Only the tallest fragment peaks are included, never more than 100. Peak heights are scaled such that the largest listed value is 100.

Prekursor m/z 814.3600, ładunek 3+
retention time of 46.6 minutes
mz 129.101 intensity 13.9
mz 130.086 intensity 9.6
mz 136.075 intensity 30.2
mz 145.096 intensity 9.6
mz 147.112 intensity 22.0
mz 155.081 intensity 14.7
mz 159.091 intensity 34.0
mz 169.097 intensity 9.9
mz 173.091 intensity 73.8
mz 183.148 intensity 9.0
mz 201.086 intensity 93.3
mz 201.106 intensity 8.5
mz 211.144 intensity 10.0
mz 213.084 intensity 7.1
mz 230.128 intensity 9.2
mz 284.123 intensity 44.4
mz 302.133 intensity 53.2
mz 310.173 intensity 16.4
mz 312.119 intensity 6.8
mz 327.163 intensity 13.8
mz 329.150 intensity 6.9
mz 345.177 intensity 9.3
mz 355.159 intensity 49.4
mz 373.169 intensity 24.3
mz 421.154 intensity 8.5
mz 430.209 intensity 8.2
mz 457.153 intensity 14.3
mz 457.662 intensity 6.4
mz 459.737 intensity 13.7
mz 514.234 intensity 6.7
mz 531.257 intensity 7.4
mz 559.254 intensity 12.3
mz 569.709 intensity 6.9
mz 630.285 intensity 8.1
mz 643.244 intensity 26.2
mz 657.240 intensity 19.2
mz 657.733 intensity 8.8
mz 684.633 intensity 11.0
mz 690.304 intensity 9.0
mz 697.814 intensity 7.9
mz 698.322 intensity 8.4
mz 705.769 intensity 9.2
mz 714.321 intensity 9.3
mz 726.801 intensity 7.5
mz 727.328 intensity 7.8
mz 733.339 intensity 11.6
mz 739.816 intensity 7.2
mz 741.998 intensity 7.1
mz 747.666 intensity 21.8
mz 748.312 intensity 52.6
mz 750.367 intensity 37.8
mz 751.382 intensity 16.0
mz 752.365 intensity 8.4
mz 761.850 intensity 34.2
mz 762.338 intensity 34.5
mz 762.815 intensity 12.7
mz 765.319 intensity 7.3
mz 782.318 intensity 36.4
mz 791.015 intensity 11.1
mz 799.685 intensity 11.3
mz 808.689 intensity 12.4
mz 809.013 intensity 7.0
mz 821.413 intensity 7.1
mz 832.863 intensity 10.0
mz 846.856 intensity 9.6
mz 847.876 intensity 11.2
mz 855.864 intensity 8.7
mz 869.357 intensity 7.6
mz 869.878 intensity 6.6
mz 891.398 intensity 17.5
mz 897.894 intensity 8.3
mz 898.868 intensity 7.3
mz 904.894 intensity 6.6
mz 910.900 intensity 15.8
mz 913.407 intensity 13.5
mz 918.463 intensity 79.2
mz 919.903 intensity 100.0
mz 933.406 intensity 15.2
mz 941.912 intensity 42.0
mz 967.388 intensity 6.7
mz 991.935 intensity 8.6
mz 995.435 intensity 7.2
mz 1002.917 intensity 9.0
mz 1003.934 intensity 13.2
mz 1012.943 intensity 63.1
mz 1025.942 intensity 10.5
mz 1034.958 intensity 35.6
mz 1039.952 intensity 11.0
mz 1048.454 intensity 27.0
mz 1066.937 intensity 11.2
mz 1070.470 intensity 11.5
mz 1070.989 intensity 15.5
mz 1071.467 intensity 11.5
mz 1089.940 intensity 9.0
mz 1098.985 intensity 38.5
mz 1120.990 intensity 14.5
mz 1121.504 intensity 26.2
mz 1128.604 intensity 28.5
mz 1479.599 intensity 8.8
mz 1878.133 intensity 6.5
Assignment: AETAWGSGDATPMPLPAPTNQYK + a calcium ion in place of two protons (+37.947 Da) (site open)
Certainty: 90%
Taxon: Caenorhabditis elegans
Observed mass: 2440.058 Da
Peak assignments:
y1-H2O	129.10
y1-NH3	130.09
imm(Y)	136.08
y1	147.11
imm(W)	159.09
internal-PA	169.10
a2	173.09
internal-PL-CO	183.15
b2	201.09
internal-PL	211.14
b3-H2O	284.12
b3	302.13
y2	310.17
y5 2+	327.16
a4	345.18
b4-H2O	355.16
b4	373.17
y8 2+	459.74
b5	559.25
y6-NH3	733.34
y21 3+	747.67
y6	750.37
prec-NH3 3+	808.69
y7	821.41
y15-NH3 2+	832.86
y16 2+	869.88
y17-NH3 2+	904.89
y17 2+	913.41
y8	918.46
y18-NH3 2+	933.41
y18 2+	941.91
y19-H2O 2+	1025.94
y19 2+	1034.96
y20 2+	1070.47
y21 2+	1120.99
y10	1128.60

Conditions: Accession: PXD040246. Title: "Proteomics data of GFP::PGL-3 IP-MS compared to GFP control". Sample source (organism): Caenorhabditis elegans. For digestion, trypsin was used. Measured on Orbitrap Exploris 480 (HCD).